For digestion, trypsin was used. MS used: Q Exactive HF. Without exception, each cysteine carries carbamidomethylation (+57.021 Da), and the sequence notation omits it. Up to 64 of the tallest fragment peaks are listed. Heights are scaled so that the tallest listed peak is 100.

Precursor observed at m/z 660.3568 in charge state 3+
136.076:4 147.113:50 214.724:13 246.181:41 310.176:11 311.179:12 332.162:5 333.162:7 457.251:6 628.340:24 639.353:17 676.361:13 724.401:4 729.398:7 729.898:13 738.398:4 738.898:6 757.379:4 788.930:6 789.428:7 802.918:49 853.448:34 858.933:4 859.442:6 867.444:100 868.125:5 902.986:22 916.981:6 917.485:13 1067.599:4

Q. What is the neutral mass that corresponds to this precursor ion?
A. Evaluating 3 × (m/z − 1.00728) gives 1978.049 Da.

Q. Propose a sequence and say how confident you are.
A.
* VKERDERPPVAPTEQ[Deamidated]VK [0.98]

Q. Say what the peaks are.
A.
ion	m/z
y1	147.113
y2	246.181
b7^2+	457.251
b5	628.340
b11^2+	639.353
y12^2+	676.361
b13-H2O^2+	729.398
b13-NH3^2+	729.898
b13^2+	738.398
b13^2+ isotope	738.898
b6	757.379
b14^2+	802.918
b15-NH3^2+	858.933
b15-NH3^2+ isotope	859.442
b15^2+	867.444
b16^2+	916.981
b16^2+ isotope	917.485

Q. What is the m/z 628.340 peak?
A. The signal at m/z 628.340 corresponds to b5, namely the first 5 residues (VKERD), charge 1+.

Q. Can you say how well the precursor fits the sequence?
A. +0.1 ppm, based on a calculated m/z of 660.3567.